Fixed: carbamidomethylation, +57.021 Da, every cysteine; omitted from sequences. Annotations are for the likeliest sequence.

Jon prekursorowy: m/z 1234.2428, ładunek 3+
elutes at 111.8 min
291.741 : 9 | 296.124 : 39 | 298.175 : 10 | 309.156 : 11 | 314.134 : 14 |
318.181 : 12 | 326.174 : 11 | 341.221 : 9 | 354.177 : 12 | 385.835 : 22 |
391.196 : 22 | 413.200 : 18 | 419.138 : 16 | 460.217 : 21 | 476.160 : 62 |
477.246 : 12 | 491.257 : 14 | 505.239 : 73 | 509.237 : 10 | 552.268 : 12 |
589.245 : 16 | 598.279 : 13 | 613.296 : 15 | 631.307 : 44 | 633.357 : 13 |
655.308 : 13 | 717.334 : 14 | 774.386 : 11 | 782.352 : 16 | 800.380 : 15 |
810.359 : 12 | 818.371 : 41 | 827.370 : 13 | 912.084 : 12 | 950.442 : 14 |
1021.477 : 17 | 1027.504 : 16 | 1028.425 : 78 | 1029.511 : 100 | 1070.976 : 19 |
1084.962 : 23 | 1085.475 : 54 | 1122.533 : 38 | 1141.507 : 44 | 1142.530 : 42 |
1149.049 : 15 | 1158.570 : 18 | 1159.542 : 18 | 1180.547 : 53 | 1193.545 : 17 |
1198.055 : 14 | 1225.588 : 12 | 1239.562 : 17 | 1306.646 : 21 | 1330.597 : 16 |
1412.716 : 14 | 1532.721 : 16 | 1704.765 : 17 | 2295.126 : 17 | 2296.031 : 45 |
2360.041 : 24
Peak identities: y9 = 950.442 | y10 +A = 1021.477 | y11 +T = 1122.533 | y12 +A = 1193.545 | y13 +L = 1306.646 | b3 +CQ(-nh3)F = 419.138 | b4 +G = 476.160 | b5 +L = 589.245 | b18^2 = 1028.425 | b19^2 +L = 1084.962 | b20^2 +L = 1141.507 | b21^2 +L = 1198.055 | internal FGL = 318.181 | internal GGLL = 341.221 | internal YGGL = 391.196
Best candidate: CQ(-nh3)FGLAQECLHHAQDYGGLLLLATASGNANM(ox)VNK (confidence 0.40)
Measured neutral mass: 3699.707 Da

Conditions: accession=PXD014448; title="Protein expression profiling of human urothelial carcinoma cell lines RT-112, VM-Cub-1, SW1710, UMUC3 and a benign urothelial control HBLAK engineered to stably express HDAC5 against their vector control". The sample comes from Homo sapiens. Sample details: strain: VM-CUB-1; material: cultured cells; genotype: HDAC5 overexpression (lentiviral); health: urothelial carcinoma; medium: DMEM GlutaMAX with 10% fetal calf serum. Enzymatic digestion was performed using trypsin. Instrument: Q Exactive; fragmentation: HCD.